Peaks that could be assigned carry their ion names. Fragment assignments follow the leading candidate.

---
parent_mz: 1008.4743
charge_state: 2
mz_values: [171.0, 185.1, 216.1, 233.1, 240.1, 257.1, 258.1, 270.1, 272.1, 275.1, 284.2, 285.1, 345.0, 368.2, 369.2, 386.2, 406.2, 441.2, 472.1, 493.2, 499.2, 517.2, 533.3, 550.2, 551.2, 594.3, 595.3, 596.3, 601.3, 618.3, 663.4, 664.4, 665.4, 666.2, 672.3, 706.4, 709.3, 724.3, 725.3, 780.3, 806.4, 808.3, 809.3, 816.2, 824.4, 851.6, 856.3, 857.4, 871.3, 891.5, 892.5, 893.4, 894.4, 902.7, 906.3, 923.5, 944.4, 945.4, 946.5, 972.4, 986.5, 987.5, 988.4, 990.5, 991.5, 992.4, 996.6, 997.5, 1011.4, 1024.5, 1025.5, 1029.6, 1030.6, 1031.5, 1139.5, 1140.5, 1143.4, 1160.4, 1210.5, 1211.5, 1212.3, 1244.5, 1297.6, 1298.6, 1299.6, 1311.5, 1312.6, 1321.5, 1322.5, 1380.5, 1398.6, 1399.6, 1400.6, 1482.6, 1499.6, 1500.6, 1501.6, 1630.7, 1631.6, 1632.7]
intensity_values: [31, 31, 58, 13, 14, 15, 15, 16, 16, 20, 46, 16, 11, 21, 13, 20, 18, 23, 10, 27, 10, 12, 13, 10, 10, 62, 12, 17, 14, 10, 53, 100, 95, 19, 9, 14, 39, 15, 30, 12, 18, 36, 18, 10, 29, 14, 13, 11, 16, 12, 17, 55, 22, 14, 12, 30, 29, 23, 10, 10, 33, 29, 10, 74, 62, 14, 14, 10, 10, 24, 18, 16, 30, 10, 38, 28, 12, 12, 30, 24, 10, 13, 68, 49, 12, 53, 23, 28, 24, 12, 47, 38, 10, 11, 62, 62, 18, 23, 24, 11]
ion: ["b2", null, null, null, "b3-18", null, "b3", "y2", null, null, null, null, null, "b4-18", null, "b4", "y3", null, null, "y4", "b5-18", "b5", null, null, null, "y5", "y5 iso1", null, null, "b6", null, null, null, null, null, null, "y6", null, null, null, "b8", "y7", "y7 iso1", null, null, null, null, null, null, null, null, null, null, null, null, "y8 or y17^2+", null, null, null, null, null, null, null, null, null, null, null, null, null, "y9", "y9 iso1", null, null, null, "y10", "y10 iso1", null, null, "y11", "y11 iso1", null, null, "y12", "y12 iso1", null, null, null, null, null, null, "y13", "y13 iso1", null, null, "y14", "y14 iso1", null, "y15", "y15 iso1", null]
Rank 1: GLSQMTTSADTDVDTSK(+8)DK(+8)
Match probability: 99%
Close rivals: -
Mods: a heavy SILAC label on K17 and a heavy SILAC label on K19 | Formula: C67[13C]12H134N18[15N]4O36S | Explained intensity: 38% | Organism: Homo sapiens | Precursor neutral mass: 2014.934 Da

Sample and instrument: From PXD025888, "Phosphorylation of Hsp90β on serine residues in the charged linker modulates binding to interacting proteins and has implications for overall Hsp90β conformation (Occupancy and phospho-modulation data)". Biological source: Homo sapiens. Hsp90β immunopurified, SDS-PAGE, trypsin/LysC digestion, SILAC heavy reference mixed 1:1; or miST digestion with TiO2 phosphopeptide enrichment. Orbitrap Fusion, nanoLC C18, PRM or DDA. For these measurements the instrument was Orbitrap Fusion. MS2 resolution: low (0.5 m/z tolerance).